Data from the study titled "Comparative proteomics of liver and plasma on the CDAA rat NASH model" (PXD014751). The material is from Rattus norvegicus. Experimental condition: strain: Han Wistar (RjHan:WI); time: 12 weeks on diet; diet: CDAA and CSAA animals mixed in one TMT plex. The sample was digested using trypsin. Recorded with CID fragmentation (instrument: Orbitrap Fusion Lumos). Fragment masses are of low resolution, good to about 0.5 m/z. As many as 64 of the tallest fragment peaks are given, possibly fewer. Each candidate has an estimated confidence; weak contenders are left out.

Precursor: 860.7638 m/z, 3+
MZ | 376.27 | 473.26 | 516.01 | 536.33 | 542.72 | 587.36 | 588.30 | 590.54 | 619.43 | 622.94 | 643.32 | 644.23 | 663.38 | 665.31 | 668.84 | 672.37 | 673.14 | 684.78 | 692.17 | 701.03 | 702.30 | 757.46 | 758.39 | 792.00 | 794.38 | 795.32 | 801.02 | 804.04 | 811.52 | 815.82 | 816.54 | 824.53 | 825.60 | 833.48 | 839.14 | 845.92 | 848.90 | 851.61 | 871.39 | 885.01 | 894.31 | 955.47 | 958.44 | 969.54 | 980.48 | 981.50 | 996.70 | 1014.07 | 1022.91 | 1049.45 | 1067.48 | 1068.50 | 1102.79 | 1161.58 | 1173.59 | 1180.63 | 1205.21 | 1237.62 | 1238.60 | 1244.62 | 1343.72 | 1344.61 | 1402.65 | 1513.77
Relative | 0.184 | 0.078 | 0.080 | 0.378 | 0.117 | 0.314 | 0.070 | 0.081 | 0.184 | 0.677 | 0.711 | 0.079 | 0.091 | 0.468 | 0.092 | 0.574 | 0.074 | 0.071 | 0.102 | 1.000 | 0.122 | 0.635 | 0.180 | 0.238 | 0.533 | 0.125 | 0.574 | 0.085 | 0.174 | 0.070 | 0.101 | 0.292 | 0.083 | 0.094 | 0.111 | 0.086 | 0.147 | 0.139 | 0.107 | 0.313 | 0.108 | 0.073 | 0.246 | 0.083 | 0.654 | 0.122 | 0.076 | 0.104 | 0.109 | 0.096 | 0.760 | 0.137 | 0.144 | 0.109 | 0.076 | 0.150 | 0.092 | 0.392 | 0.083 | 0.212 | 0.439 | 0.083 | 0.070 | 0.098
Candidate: (tmt)-DANLPAGSM(ox)AAVGLSWEEC(cam)K(tmt) (confidence 99%)
Mods: a TMT 6/10/11-plex tag on the N-terminus, oxidation on M9, carbamidomethylation on C19 and a TMT 6/10/11-plex tag on K20
Calculated mass: 2579.2766 Da
Mass error: -2.7 ppm
Matched intensity: 80%
Bonds covered: 13 of 19
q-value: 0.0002
Protein's organism: Rattus norvegicus
Neutral mass: 2579.270 Da
Order taken from the database: D1-L4, P5-A6, G7-S8, M9-A10
Annotation: 376.27 y1; 536.33 y2; 665.31 y3; 794.38 y4; 980.48 y5; 1067.48 y6; 1180.63 y7; 1237.62 y8; 619.43 y8^2; 668.84 y9^2; 969.54 y16^2; 643.32 b4; 811.52 b6; 955.47 b8; 1173.59 b10; 587.36 b10^2; 1244.62 b11; 622.94 b11^2; 1343.72 b12; 672.37 b12^2; 701.03 b13^2; 1513.77 b14; 757.46 b14^2; 801.02 b15^2; 894.31 b16^2; 958.44 b17^2; 1022.91 b18^2; 1049.45 y6-H2O; 663.38 b12-H2O^2; 792.00 b15-H2O^2; 885.01 b16-H2O^2; 1014.07 b18-H2O^2; 644.23 b4 M+1; 795.32 y4 M+1; 981.50 y5 M+1; 1068.50 y6 M+1; 1238.60 y8 M+1; 1344.61 b12 M+1